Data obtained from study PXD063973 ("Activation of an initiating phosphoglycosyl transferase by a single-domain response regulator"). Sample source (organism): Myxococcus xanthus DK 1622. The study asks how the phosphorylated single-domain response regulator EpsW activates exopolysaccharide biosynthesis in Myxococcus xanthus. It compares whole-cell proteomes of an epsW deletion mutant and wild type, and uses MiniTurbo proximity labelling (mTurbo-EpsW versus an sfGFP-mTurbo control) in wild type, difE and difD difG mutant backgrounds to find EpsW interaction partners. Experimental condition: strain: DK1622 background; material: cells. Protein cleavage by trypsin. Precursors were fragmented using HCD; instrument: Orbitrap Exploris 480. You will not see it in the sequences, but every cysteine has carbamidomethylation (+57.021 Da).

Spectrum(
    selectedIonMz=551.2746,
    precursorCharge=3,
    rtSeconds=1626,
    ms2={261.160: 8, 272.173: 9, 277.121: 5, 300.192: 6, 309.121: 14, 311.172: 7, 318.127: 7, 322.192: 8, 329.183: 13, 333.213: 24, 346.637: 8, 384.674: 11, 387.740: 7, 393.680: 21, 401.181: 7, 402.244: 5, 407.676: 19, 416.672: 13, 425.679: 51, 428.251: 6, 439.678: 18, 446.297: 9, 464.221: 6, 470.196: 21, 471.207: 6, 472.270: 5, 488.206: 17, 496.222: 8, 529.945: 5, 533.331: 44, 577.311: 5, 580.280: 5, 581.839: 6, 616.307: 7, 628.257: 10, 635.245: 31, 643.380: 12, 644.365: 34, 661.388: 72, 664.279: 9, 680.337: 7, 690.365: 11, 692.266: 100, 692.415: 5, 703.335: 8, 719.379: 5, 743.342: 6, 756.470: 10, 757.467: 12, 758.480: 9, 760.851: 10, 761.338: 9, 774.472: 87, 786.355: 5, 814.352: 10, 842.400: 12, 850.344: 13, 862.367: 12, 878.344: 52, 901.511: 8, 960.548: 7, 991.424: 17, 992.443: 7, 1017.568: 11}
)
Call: RDESM[Oxidation]GWLQSIVSK [near certain, 99%]
Modifications: oxidation on M5
Molecular formula: C70H114N20O24S
Monoisotopic mass: 1650.8036 Da
Matched intensity: 67%
Bonds covered: 9 of 13
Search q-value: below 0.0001
Protein match: NADH-quinone oxidoreductase subunit B (nuoB, Q1D8S3)
Residues: 14-27
Protein's organism: Myxococcus xanthus
Order not fixed by the main ion series: R1-E3, V12-K14
Peaks accounted for:
  333.21 y3
  446.30 y4
  533.33 y5
  661.39 y6
  774.47 y7
  387.74 y7++
  960.55 y8
  1017.57 y9
  401.18 b3
  488.21 b4
  635.25 b5
  318.13 b5++
  692.27 b6
  346.64 b6++
  878.34 b7
  439.68 b7++
  991.42 b8
  496.22 b8++
  643.38 y6-H2O
  644.37 y6-NH3
  322.19 y6-H2O++
  756.47 y7-H2O
  472.27 y8-NH3++
  470.20 b4-H2O
  309.12 b5-H2O++
  814.35 b7-CH4SO
  529.95 p-CH4SO+++
  300.19 internal SIV
  311.17 internal LQS-H2O
  329.18 internal LQS
  428.25 internal QSIV